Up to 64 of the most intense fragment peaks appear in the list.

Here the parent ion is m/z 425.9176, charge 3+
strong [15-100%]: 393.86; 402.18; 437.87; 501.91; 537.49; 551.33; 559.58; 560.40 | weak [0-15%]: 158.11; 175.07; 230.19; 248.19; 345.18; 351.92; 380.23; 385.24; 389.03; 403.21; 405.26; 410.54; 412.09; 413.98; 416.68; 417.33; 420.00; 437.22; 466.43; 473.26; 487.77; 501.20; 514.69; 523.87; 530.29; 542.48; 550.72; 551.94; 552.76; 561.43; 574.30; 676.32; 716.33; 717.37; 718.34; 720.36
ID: [TMT6plex]-DK[TMT6plex]GDAGVR 99%
Monoisotopic mass: 1274.7348 Da | Share of listed intensity explained: 56% | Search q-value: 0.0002 | Protein match: D-beta-hydroxybutyrate dehydrogenase, mitochondrial (Bdh1, P29147) | Protein positions: 90-97 | Protein's organism: Rattus norvegicus
Fragment ions: 175.07 (y1), 402.18 (y4), 574.30 (y6), 466.43 (y7^2), 345.18 (b1), 351.92 (b2^2), 437.87 (b4^2), 473.26 (b5^2), 501.91 (b6^2), 551.33 (b7^2), 158.11 (y1-NH3), 420.00 (precursor-H2O^3), 403.21 (y4+i)

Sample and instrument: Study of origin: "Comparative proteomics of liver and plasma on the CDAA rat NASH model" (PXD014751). This sample is of Rattus norvegicus origin. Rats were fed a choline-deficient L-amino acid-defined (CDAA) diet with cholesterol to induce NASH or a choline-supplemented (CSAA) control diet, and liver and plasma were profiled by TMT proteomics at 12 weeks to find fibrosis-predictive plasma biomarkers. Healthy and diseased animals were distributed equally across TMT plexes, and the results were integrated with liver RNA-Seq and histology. Sample details: strain: Han Wistar (RjHan:WI); time: 12 weeks on diet; diet: CDAA and CSAA animals mixed in one TMT plex. The digest was prepared with trypsin. Instrument = Orbitrap Fusion Lumos; fragmentation = CID. MS2 resolution: low (0.5 m/z tolerance).